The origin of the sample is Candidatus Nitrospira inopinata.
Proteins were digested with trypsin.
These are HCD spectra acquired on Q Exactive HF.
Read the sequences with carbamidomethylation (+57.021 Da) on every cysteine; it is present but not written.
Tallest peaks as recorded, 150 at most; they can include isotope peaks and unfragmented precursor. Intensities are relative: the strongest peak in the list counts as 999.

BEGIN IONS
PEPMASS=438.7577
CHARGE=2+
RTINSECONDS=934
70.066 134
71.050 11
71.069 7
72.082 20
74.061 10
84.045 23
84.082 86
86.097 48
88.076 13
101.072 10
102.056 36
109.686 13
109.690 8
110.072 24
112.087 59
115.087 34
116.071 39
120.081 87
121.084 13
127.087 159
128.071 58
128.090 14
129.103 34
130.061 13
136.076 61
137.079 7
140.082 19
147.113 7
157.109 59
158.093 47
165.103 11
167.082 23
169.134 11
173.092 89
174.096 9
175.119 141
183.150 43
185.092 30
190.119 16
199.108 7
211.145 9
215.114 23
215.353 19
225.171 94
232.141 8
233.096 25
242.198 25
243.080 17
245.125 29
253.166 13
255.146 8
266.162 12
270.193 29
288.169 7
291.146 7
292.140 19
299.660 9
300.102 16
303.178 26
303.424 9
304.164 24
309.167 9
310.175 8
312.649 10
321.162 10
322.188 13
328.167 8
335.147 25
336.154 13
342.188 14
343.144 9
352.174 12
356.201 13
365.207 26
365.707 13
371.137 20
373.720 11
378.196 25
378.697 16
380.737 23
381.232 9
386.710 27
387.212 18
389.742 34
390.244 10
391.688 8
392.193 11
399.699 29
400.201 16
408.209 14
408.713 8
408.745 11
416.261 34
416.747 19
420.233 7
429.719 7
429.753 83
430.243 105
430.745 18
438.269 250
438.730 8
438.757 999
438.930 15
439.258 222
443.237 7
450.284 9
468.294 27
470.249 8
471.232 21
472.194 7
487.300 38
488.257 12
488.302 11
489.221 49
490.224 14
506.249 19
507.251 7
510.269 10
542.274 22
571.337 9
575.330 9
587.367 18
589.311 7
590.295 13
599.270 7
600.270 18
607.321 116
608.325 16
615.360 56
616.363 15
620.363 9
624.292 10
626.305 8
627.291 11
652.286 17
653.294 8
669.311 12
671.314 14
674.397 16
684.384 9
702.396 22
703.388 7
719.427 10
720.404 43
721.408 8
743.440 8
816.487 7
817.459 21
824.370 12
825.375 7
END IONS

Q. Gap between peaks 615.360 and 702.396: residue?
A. The spacing of 87.036 matches serine (S), whose residue mass is 87.032.

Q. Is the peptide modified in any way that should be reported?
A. None.

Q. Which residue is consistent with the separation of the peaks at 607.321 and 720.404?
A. A residue mass of 113.084, that of leucine or isoleucine (L/I), matches the observed gap of 113.083.

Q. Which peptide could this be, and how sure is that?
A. RIPTFSR
Estimated probability: 0.99
Could also be: -

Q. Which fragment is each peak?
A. y1+ (175.119), y4+ (510.269), y5+ (607.321), y5++ (304.164), y6+ (720.404), b2+ (270.193), b4+ (468.294), b5+ (615.360), b6+ (702.396), y1-H2O+ (157.109), y1-NH3+ (158.093), y2-NH3+ (245.125), y3-NH3+ (392.193), y5-H2O+ (589.311), y5-NH3+ (590.295), b2-NH3+ (253.166), b4-H2O+ (450.284), b6-H2O+ (684.384), a2+ (242.198), a5+ (587.367), a6+ (674.397), p-H2O++ (429.753), p-NH3++ (430.243), p++ (438.757), int(TFS) (336.154), imm(P) (70.066), imm(T) (74.061), imm(L/I) (86.097), imm(R-NH3) (112.087), imm(F) (120.081), imm(P) isotope (71.069), imm(F) isotope (121.084), p-NH3++ isotope (430.745), p++ isotope (439.258), y5+ isotope (608.325), b5+ isotope (616.363), y6+ isotope (721.408)

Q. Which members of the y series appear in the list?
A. y1, y4, y5 and y6.

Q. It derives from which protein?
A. Putative agmatinase 2 (speB, A0A0S4KUT0), residues 58 to 64.

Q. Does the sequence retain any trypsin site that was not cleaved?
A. Total missed: 1 (after R1).

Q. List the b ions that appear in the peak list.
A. b2, b4, b5 and b6.